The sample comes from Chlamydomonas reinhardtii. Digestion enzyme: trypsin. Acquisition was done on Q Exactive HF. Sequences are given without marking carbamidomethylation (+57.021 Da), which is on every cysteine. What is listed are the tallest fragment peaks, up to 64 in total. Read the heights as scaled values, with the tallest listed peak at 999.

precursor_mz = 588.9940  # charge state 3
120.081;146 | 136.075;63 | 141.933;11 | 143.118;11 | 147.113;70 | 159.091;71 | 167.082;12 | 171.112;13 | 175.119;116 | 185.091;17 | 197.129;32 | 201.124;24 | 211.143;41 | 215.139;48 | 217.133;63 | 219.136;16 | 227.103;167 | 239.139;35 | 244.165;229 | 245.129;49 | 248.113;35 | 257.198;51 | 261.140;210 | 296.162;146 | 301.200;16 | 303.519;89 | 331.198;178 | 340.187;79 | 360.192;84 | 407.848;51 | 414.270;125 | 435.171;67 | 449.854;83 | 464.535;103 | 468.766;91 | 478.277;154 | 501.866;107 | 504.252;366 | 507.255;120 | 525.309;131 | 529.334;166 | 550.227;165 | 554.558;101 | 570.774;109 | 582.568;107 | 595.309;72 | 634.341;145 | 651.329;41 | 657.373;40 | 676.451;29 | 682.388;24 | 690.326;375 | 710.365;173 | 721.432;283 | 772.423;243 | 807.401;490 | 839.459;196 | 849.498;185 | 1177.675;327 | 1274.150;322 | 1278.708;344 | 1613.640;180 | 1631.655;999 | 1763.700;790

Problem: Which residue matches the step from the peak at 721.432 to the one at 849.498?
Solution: The separation is 128.066, consistent with glutamine (Q) at residue mass 128.059.

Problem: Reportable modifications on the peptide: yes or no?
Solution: None to report.

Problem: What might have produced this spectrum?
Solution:
  FPELTGASLQHLNLPK | 0.99

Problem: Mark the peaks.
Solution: 120.081: imm(F), 147.113: y1, 217.133: a2, 244.165: y2, 245.129: b2, 525.309: y9 2+, 721.432: y6, 849.498: y7, 1177.675: y11, 1278.708: y12

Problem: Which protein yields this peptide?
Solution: D-lactate dehydrogenase (cytochrome) (CHLRE_06g288700v5, A8J2E9), residues 1033 to 1048 (other genes whose proteins hold it: 1).

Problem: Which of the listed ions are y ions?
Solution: y1, y2, y6, y7, y9, y11 and y12.

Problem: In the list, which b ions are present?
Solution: b2.